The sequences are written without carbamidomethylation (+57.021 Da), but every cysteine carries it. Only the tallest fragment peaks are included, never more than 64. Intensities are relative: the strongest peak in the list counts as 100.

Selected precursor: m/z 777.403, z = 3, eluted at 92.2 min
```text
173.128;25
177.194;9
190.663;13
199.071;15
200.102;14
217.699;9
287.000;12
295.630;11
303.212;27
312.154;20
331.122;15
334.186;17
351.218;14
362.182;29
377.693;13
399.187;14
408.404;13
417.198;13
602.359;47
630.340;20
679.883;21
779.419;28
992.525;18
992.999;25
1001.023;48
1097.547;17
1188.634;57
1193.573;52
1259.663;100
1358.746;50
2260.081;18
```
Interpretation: (ac)-SSLSDQLAQVASNNATVALDRK
Confidence: fairly high
Molecular formula: C96H164N30O37
Share of listed intensity explained: 64%
Bond coverage: 9 of 21
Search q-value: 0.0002
Protein match: U3 small nucleolar RNA-associated protein 10 (UTP10, P42945)
Location: 2-23
Observed mass: 2329.187 Da
Residues whose order the peaks leave open: S1-L3, D5-L7, A8-Q9, S12-T16, A18-D20, R21-K22
Marked peaks:
ion	m/z
b2-H2O	199.071
internal-AQ	200.102
y2	303.212
b3-H2O	312.154
internal-SDQ	331.122
y6²⁺	351.218
b4-H2O	399.187
b4	417.198
y5	602.359
y12²⁺	630.340
y13²⁺	679.883
y15²⁺	779.419
y19²⁺	1001.023
y11	1188.634
y12	1259.663
y13	1358.746

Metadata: Species: Saccharomyces cerevisiae. Yeast tryptic digest (200 ng) spiked with six protein digests; reduced, iodoacetamide-alkylated, trypsin digested; 110 min C18 nanoLC gradient on Easy-nLC 1000; Q Exactive DDA top-10 HCD, profile mode. Sample conditions: strain: S288c (ATCC 204508); material: tryptic digest of whole cells with spiked-in protein digests; spike-in mixture: sample 1. Digest: trypsin. Spectra from Q Exactive, fragmentation method HCD.